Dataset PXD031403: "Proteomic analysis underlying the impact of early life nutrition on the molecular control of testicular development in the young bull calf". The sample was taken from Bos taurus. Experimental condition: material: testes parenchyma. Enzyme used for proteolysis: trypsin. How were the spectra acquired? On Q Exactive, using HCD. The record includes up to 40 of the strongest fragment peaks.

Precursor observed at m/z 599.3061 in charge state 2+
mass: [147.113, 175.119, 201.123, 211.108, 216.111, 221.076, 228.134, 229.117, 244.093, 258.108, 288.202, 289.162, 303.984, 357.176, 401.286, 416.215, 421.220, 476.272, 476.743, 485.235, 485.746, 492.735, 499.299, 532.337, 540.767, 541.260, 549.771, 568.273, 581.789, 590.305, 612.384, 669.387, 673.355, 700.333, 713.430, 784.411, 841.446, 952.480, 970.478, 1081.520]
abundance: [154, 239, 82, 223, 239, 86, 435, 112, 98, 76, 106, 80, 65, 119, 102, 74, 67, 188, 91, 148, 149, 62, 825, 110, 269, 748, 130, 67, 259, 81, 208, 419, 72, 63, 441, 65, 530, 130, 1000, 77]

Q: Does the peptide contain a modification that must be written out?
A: No, none.

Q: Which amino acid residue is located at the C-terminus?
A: Arginine, written R.

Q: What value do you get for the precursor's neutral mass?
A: In daltons, 1196.598, from (m/z − 1.00728) × 2.

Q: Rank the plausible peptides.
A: VQEGDHMIIR (prob. 0.99)

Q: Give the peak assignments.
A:
175.119 y1
288.202 y2
401.286 y3
532.337 y4
669.387 y5
784.411 y6
841.446 y7
421.220 y7 2+
970.478 y8
485.746 y8 2+
549.771 y9 2+
228.134 b2
357.176 b3
952.480 y8-H2O
476.743 y8-H2O 2+
1081.520 y9-NH3
540.767 y9-H2O 2+
541.260 y9-NH3 2+
211.108 b2-NH3
590.305 parent-H2O 2+
258.108 int. QE

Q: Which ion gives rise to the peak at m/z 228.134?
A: mz=228.134; ion=b2; description=the first 2 residues (VQ), charge 1+

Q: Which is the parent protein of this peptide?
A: Retinol-binding protein 1 (RBP1, P02694), residues 44 to 53 (shared; other genes: 1).

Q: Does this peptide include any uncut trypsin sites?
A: No, none.

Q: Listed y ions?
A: y1, y2, y3, y4, y5, y6, y7, y8 and y9.